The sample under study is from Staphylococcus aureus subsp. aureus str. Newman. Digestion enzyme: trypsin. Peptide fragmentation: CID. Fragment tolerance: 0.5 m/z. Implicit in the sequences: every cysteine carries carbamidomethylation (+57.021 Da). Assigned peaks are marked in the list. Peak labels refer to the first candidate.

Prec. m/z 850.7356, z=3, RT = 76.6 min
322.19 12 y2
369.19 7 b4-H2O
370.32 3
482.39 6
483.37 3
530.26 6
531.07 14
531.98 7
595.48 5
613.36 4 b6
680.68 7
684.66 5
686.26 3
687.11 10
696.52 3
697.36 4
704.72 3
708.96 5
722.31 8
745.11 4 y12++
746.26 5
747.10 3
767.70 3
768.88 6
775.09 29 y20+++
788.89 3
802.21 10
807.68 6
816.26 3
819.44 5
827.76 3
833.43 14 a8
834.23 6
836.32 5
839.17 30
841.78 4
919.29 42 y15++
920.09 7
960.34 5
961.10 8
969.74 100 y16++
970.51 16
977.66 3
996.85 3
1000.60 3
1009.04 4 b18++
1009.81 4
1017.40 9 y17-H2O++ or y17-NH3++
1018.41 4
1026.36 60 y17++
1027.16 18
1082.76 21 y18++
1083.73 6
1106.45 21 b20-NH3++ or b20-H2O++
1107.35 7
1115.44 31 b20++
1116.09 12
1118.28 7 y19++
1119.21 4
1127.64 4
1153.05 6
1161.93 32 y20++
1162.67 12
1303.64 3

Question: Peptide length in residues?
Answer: 22 residues.

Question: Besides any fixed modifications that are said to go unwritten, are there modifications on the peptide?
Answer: The answer is yes: a heavy SILAC label on R22.

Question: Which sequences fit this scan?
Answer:
1. EVSALLTFSNEHASYTEHPDHR(+10.01) (0.99)

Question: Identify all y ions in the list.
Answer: y2, y12, y15, y16, y17, y18, y19 and y20.

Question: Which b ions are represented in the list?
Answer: b6, b18 and b20.